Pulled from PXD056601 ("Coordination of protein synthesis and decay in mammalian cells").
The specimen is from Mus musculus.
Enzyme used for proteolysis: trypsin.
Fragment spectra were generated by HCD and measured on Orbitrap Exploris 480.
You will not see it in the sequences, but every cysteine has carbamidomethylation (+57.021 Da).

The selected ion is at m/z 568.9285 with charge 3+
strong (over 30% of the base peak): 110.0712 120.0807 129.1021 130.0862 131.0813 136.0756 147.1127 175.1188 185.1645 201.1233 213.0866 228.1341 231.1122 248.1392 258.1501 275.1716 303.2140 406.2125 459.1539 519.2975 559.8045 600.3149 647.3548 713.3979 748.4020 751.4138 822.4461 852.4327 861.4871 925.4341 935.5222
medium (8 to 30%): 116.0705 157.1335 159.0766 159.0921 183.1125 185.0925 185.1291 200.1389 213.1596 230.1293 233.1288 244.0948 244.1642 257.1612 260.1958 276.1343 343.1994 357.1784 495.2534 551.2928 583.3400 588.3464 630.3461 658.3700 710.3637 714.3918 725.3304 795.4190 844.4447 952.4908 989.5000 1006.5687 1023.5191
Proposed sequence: SAPDMDVHGPDWHLK
Certainty: very high, 99%
Elemental formula: C75H109N21O23S; Precursor error: -5.2 ppm; Matched intensity: 28%; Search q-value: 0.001; From protein: AHNAK nucleoprotein (Ahnak, E9Q616); Taxon: Mus musculus; Neutral mass: 1703.764 Da; Specificity: one end was not made by the enzyme; Order not shown by the fragments: S1-A2, D4-V7, P10-D11, W12-H13
Marked peaks:
- 110.0712: immonium H
- 129.1021: y_1-18
- 130.0862: y_1-17
- 131.0813: a_2
- 147.1127: y_1
- 159.0766: b_2
- 159.0921: immonium W
- 228.1341: a_3
- 260.1958: y_2
- 459.1539: int. PDMD
- 495.2534: y_8(2+)
- 583.3400: y_4
- 725.3304: y_12(2+)
- 795.4190: y_6
- 852.4327: y_7
- 989.5000: y_8